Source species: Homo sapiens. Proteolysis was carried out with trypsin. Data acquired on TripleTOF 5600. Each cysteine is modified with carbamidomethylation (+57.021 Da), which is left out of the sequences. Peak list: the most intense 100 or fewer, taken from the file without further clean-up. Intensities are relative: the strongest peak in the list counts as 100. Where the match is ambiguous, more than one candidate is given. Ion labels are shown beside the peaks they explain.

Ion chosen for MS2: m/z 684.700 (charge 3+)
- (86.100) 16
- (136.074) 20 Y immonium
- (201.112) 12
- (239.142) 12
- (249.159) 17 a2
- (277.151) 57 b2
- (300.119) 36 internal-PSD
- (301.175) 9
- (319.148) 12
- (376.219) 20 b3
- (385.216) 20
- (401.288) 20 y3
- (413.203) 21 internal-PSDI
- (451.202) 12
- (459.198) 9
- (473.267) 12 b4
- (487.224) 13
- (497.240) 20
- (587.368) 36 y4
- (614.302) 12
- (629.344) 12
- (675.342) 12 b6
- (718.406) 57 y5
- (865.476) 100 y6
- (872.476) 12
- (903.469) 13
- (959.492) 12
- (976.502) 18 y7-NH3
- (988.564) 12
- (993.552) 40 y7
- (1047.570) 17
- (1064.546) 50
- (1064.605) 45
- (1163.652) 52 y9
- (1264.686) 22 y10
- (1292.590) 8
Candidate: YLVPSDITVAQFMWIIR
Est. probability: 99%
Calculated monoisotopic mass: 2051.0914 Da
Organism: Homo sapiens
Neutral mass: 2051.078 Da